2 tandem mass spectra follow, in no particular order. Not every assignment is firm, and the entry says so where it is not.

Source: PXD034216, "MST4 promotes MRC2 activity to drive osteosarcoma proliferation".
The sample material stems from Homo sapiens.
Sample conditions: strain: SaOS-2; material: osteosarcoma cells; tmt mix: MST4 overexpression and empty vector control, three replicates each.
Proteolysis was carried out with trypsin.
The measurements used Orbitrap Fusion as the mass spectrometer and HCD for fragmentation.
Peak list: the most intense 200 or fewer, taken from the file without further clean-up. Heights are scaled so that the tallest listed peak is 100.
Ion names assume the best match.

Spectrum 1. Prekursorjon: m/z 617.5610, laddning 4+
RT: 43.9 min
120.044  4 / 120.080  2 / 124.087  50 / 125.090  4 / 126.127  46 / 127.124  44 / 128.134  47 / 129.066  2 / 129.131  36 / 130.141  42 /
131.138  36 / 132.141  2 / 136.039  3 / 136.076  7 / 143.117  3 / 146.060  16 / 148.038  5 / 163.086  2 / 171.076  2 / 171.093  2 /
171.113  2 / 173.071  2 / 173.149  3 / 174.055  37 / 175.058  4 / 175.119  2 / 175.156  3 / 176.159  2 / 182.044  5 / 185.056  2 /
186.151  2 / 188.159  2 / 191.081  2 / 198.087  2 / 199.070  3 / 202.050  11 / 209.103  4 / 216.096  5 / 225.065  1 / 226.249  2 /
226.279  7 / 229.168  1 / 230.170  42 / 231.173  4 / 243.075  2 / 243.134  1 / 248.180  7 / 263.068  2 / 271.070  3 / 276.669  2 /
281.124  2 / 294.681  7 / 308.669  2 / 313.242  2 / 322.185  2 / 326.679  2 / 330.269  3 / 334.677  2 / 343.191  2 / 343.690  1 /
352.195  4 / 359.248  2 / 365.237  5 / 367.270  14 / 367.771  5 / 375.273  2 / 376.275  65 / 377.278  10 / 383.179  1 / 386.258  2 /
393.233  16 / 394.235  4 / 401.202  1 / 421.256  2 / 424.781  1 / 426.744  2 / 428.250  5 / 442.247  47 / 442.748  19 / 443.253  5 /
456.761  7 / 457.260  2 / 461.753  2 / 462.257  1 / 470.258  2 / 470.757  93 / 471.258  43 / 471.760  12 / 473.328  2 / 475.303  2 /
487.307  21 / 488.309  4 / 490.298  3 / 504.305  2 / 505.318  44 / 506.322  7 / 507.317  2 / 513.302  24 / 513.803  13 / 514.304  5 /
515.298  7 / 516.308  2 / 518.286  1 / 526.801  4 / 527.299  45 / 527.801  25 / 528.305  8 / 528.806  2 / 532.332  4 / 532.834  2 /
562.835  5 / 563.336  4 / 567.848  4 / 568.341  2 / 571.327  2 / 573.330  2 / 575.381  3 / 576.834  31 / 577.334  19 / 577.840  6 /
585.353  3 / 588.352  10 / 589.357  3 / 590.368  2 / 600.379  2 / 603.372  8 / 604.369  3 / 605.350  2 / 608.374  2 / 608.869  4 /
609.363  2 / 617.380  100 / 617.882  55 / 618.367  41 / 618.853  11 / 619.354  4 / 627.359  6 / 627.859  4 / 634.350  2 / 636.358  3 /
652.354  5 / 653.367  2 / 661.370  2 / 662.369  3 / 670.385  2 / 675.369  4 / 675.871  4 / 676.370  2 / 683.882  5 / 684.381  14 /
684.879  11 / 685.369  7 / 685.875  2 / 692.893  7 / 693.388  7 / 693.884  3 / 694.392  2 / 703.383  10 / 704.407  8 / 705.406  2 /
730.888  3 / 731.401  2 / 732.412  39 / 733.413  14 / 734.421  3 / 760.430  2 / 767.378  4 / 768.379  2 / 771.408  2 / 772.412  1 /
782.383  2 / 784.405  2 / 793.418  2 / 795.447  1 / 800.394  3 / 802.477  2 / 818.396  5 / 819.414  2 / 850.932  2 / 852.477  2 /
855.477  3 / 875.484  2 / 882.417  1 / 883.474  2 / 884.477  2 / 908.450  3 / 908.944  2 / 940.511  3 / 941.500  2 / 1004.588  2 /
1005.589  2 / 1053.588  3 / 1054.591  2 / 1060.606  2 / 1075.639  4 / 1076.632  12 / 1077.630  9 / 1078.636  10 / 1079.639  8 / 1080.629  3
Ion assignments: 126.13 tag reporter, 127.12 tag reporter, 128.13 tag reporter, 129.13 tag reporter, 130.14 tag reporter, 131.14 tag reporter, 132.14 tag reporter M+1, 136.08 imm. Y, 230.17 whole tag, 231.17 whole tag M+1, 294.68 y3-CH4SO++, 326.68 y3++, 359.25 y1-NH3, 365.24 a1, 376.28 y1, 377.28 y1 M+1, 393.23 b1, 394.24 b1 M+1, 421.26 int. HGII, 487.31 y2-H2O, 488.31 y2-H2O M+1, 505.32 y2, 506.32 y2 M+1, 575.38 a3, 576.83 b8++, 577.33 b8++ M+1, 577.84 b8++ M+2, 585.35 b3-H2O, 588.35 y3-CH4SO, 589.36 y3-CH4SO M+1, 603.37 b3, 604.37 b3 M+1, 627.36 b9++, 627.86 b9++ M+1, 652.35 y3, 675.37 b10-H2O++, 675.87 b10-H2O++ M+1, 676.37 b10-H2O++ M+2, 684.38 b10++, 684.88 b10++ M+1, 703.38 y4-CH4SO, 732.41 b4, 733.41 b4 M+1, 734.42 b4 M+2, 767.38 y4, 768.38 y4 M+1, 784.41 b11-H2O++, 793.42 b11++, 850.93 b12++
What it could be:
1) (+229.16)-YPIEHGIITNW(+31.99)DDM(+15.99)EK(+229.16)	0.85
Theoretical neutral mass: 2466.2143 Da; Explained intensity: 40%; Stretches of unproven order: P2-I3, H5-I8

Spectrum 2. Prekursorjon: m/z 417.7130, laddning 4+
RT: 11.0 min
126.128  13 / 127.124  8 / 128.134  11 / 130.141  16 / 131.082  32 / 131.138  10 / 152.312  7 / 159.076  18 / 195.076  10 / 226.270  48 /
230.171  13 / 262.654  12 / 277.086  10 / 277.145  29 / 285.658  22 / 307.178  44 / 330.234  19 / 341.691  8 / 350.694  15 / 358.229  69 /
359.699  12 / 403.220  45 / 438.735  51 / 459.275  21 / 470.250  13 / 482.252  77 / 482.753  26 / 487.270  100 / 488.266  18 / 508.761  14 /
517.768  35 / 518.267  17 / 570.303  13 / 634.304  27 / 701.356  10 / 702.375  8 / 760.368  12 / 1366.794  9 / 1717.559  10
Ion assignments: 126.13 tag reporter, 127.12 tag reporter, 128.13 tag reporter, 130.14 tag reporter, 131.08 int. AS-CO, 131.14 tag reporter, 159.08 int. AS, 230.17 whole tag, 277.09 int. EM(+15.99), 307.18 y5-H2O++, 330.23 a1, 350.69 y6-H2O++, 358.23 b1, 359.70 y6++, 403.22 y7++, 438.74 y8++, 459.28 a2, 470.25 b2-NH3, 482.25 y9++, 482.75 y9++ M+1, 487.27 b2, 508.76 y10-H2O++, 517.77 y10++, 518.27 y10++ M+1, 570.30 b3-CH4SO, 634.30 b3, 701.36 y6-NH3
What it could be:
1) (+229.16)-QEM(+15.99)ASASSSQR(+28.03)GR	0.75
2) (+229.16)-QEM(+15.99)ASASSSQRGR(+28.03)	0.05